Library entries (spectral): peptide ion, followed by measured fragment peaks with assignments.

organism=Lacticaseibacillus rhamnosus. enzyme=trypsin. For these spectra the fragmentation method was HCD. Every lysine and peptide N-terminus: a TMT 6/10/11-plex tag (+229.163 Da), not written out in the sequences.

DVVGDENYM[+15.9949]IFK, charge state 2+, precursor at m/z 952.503
122.818	40	?
122.829	42	?
122.863	31	?
133.579	27	?
150.290	26	?
150.401	27	?
151.626	39	?
151.640	41	?
172.370	28	?
175.119	31	?
176.160	34	?
183.464	25	?
188.413	26	?
190.305	29	?
190.348	33	?
191.907	41	?
191.917	71	?
228.132	29	?
228.885	102	?
230.170	245	whole tag
248.627	42	?
250.649	38	?
250.664	78	?
250.711	33	?
274.627	25	?
331.382	31	?
338.085	29	?
341.181	34	?
345.197	163	b1
376.276	121	y1
416.271	42	a2
444.265	152	b2
487.307	85	?
491.254	47	?
491.293	95	?
491.427	30	?
523.344	78	y2
543.334	131	b3
600.356	31	b4
636.432	38	y3
715.378	154	b5
716.391	36	?
719.467	36	y4-CH4SO
761.381	69	?
761.468	30	?
767.546	37	?
767.615	77	?
767.708	61	?
844.425	67	b6
852.142	27	?
892.965	58	?
899.483	30	?
911.494	33	?
911.987	95	?
920.499	999	parent-CH4SO 2+
921.118	39	?
944.498	40	?
946.525	28	y5
958.467	58	b7
1035.357	31	?
1093.534	69	a8
1121.532	51	b8
1126.622	31	?
1180.650	31	?
1189.585	34	?
1205.577	45	?
1240.650	35	y8-CH4SO
1297.666	34	y9-CH4SO
1318.643	35	?
1325.539	60	?
1353.603	42	?
1361.669	30	y9
1396.736	34	y10-CH4SO
1397.720	35	?
1465.723	28	?
1496.825	32	?
1641.229	26	?
1668.427	31	?
1669.569	34	?
1671.965	30	?
1672.250	34	?
1681.861	40	?
1682.863	99	?
1683.863	113	?
Probability: 99%